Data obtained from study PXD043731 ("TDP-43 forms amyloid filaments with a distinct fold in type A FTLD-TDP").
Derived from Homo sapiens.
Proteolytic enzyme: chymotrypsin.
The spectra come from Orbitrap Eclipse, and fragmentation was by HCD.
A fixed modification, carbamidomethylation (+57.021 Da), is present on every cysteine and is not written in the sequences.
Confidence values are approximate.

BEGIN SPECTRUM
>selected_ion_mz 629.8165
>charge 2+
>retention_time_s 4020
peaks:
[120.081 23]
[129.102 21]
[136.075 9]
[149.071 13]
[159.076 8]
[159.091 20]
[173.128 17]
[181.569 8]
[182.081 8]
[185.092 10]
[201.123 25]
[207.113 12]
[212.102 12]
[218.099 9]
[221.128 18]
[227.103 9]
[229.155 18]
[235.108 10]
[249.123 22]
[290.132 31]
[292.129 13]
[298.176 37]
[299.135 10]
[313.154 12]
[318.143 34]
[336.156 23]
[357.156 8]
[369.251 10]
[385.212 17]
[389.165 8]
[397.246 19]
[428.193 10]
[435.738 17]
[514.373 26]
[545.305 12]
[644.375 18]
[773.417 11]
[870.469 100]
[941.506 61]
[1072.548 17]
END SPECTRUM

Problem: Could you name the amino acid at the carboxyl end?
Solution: Arginine, written R.

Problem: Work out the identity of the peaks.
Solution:
159.091 → immonium W
227.103 → int. PE
290.132 → a2
389.165 → b3
435.738 → y8^2+
545.305 → y5
644.375 → y6
773.417 → y7
870.469 → y8
941.506 → y9
1072.548 → y10

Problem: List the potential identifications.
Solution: WMAPEVAAVER
P(correct): 99%

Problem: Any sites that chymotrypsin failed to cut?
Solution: The missed-cleavage count is 1, with no cut after W1.